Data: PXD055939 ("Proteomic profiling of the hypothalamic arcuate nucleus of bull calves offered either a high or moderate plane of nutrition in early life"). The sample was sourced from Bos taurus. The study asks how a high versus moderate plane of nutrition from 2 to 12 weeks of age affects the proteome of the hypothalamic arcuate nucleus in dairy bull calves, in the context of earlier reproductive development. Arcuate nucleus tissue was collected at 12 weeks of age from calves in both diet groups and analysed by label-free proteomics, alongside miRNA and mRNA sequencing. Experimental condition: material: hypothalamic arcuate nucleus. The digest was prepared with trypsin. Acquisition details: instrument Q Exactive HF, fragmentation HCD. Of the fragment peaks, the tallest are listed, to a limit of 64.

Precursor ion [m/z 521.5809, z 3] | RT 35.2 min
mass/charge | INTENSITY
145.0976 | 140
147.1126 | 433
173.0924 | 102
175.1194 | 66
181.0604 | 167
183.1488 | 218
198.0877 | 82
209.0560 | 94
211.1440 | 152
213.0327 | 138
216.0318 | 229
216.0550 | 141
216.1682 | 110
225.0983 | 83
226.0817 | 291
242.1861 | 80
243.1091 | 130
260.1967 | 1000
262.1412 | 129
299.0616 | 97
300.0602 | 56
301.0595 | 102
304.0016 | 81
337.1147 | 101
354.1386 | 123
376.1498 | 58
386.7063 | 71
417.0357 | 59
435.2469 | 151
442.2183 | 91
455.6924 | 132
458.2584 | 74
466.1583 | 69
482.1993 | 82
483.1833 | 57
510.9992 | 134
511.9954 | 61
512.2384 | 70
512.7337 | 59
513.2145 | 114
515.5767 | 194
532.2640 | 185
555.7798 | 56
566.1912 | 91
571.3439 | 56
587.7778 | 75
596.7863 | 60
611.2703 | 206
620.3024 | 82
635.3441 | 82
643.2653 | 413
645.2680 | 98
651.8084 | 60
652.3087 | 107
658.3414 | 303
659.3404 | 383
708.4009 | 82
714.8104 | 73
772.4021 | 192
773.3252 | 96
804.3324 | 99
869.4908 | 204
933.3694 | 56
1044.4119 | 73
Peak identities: y1 +K = 147.1126, y2 +I = 260.1967, y5 +LM[Oxidation]D = 635.3441, y6 +H = 772.4021, y6 2+ = 386.7063, y8 2+ +YQ = 532.2640, y9 2+ +E = 596.7863, b2 +QN = 243.1091, y2-H2O = 242.1861, y4-CH4SO = 458.2584, y5-CH4SO = 571.3439, y6-CH4SO = 708.4009, y7-NH3 2+ = 442.2183, y9-H2O 2+ = 587.7778, y10-H2O 2+ = 651.8084, y10-NH3 2+ = 652.3087, b2-H2O = 225.0983, b2-NH3 = 226.0817, b3-NH3 = 354.1386, b4-H2O = 482.1993, b4-NH3 = 483.1833, b5-H2O = 645.2680, b6-H2O = 773.3252, b7-H2O 2+ = 455.6924, b8-H2O 2+ = 512.2384, b10-H2O 2+ = 643.2653, p-H2O 3+ = 515.5767, HLM[Oxidation]D internal = 513.2145
First choice: QNQEYQHLM[Oxidation]DIK
P(correct): 0.99
Modified residues: oxidation on M9; Calculated mass: 1561.7195 Da; Share of listed intensity explained: 51%; Protein: Keratin, type I cytoskeletal 19 (KRT19, P08728); Protein positions: 358-369; Protein's organism: Bos taurus